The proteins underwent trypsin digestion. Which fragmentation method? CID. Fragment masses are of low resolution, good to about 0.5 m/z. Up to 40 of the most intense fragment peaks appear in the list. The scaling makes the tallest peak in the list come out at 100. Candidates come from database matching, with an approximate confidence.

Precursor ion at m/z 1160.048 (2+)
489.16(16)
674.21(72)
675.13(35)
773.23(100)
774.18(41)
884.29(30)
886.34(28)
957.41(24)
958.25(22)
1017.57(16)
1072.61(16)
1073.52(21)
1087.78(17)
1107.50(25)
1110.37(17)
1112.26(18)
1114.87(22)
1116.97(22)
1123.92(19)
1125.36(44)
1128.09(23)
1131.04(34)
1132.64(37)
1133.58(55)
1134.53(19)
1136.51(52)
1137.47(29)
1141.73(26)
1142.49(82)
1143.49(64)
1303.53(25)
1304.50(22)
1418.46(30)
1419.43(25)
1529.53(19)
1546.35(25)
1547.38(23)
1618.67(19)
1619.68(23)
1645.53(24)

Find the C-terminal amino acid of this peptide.
Arginine (R)

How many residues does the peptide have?
Number of residues: 22.

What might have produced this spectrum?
{"GDITQWSIDGSSDAIVNAANER": "firm"}

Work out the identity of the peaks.
* 489.16 = y4
* 674.21 = y6 +NA
* 773.23 = y7 +V
* 886.34 = y8 +I
* 957.41 = y9 +A
* 1072.61 = y10 +D
* 1303.53 = y13 +GSS
* 1418.46 = y14 +D
* 1618.67 = y16 +SI
* 1017.57 = y19(2+) +TQW
* 1645.53 = b16
* 884.29 = b8-NH3
* 1529.53 = b15-NH3
* 675.13 = y6 13C
* 774.18 = y7 13C
* 1304.50 = y13 13C
* 1419.43 = y14 13C
* 1619.68 = y16 13C

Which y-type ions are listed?
y4, y6, y7, y8, y9, y10, y13, y14, y16 and y19.

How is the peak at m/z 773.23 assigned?
Identity of m/z 773.23: y7 - the last 7 residues (VNAANER), charge 1+.